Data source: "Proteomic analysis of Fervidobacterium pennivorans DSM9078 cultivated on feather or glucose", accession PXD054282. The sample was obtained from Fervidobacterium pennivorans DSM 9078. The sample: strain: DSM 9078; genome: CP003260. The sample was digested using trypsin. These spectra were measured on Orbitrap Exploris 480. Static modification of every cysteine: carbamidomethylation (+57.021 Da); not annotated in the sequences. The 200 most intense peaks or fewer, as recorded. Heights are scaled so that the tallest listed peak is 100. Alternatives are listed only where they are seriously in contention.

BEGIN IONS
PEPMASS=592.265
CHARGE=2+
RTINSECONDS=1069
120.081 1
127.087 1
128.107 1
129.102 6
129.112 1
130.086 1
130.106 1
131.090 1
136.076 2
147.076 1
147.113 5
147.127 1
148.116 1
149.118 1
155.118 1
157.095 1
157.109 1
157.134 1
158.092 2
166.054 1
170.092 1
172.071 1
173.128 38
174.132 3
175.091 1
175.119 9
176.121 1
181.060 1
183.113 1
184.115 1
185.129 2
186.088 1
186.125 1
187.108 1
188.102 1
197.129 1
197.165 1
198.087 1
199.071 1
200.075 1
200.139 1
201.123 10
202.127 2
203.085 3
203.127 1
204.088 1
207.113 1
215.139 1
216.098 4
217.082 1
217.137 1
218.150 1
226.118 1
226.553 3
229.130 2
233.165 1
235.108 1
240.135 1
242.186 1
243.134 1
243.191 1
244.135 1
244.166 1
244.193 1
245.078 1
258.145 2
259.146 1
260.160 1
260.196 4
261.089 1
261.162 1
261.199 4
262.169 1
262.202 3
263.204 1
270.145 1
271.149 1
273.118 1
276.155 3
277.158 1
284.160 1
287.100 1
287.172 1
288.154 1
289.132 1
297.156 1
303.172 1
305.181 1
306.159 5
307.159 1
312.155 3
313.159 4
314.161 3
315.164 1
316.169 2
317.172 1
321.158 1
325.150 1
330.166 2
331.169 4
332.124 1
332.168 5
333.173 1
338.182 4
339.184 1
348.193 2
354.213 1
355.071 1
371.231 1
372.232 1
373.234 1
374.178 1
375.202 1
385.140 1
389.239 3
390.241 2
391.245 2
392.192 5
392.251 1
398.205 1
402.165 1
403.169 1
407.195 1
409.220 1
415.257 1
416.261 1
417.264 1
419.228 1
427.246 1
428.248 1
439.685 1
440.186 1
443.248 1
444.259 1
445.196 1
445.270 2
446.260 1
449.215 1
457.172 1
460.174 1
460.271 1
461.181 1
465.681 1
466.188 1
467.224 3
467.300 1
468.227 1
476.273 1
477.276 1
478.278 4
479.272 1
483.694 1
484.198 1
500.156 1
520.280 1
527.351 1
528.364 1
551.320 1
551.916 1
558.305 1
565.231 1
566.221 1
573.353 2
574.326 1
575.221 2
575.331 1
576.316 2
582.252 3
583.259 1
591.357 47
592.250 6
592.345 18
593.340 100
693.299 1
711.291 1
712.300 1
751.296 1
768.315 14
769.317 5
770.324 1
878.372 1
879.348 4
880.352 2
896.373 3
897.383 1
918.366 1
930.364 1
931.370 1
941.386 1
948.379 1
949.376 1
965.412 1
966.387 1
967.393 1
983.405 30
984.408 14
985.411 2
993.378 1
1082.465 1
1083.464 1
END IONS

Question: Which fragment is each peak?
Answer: a2 = 173.128; y8 = 983.405; y6 = 768.315; y8 13C = 984.408; b2 = 201.123; y1 = 175.119; y6 13C = 769.317; y2 = 338.182; y7-NH3 = 879.348; int SQ = 216.098; y3 = 467.224; a2 13C = 174.132; y4 = 582.252; y7 = 896.373; imm Y = 136.076; y8 13C2 = 985.411; y1-NH3 = 158.092; b2 13C = 202.127; y7-NH3 13C = 880.352; y5 = 711.291; b2-H2O = 183.113; y7 13C = 897.383; y8-NH3 = 966.387; y4 13C = 583.259; b3 = 288.154; y7-H2O^2 = 439.685; int VSQ = 315.164; y2-NH3 = 321.158; y6 13C2 = 770.324; y3 13C = 468.227; y8-NH3 13C = 967.393; y7-H2O^2 13C = 440.186; y8-NH3^2 = 483.694; int ED-CO = 217.082; y5 13C = 712.300; a3 = 260.160; y1-H2O = 157.109; int SQ-H2O = 198.087; y9 = 1082.465; int SQG = 273.118; y2 13C = 339.184; b3-H2O = 270.145; y8-NH3^2 13C = 484.198; int ED = 245.078; int QG = 186.088; int SQGE = 402.165; int VS = 187.108; b4-H2O = 398.205; int SQ-CO = 188.102; y3-H2O = 449.215; imm R = 129.112; int VSQ-H2O = 297.156; y1 13C = 176.121; y9 13C = 1083.464

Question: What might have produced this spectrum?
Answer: TVSQGEDEYR (confident, 99%)

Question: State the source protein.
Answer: DUF3798 domain-containing protein (Ferpe_1690, H9UE05), residues 31 to 40.

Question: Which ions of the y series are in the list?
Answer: y1, y2, y3, y4, y5, y6, y7, y8 and y9.